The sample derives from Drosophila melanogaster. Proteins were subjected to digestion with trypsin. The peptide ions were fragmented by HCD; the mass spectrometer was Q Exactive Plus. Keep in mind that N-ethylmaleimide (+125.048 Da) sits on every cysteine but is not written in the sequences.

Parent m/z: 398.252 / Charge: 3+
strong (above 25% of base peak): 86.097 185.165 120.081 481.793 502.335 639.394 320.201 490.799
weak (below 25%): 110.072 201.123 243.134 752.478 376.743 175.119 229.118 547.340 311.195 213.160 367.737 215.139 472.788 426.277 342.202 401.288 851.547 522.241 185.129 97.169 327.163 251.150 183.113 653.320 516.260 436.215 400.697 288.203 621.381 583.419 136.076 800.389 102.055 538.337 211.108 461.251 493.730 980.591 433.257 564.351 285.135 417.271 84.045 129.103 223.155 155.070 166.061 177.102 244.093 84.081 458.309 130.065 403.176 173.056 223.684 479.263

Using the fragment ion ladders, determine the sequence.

The precursor ion (m/z 398.252, charge 3+) has a neutral mass of 1191.734 Da.

Beginning at water plus a proton (19.018), read the y ions from the C-terminus:
y1 175.119: +156.101 = R
y2 288.203: +113.084 = L/I
y3 401.288: +113.085 = L/I
y4 502.335: +101.047 = T
y5 639.394: +137.059 = H
y6 752.478: +113.084 = L/I
y7 851.547: +99.069 = V
y8 980.591: +129.044 = E
From: last y ion; to: whole peptide (MH+); difference: 212.15 = a gap that could be L/I + V

From the N-terminus, the b series, with one proton (1.007) as its origin:
b2 213.160: +212.153 = a gap that could be L/I + V
b3 342.202: +129.042 = E

Sequence with mass gaps: <212.153>EVLHTLLR. Any L could be I.

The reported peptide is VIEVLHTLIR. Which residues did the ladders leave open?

212.153: VI, 212.152 by calculation
The peptide's calculated mass is 1191.734 Da.

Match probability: 99%
Fragment annotation:
86.097 → imm. L/I
185.165 → a2
481.793 → y8-H2O++
502.335 → y4
639.394 → y5
320.201 → y5++
490.799 → y8++
110.072 → imm. H
201.123 → EV-CO internal
243.134 → IE internal
752.478 → y6
376.743 → y6++
175.119 → y1
229.118 → EV internal
547.340 → y9++
311.195 → y5-H2O++
213.160 → b2
367.737 → y6-H2O++
215.139 → TL internal
426.277 → y7++
342.202 → b3
401.288 → y3
851.547 → y7
251.150 → LH internal
288.203 → y2
621.381 → y5-H2O
102.055 → imm. E
538.337 → y9-H2O++
211.108 → EV-H2O internal
980.591 → y8
417.271 → y7-H2O++
84.045 → imm. E-H2O
223.155 → LH-CO internal
479.263 → EVLH internal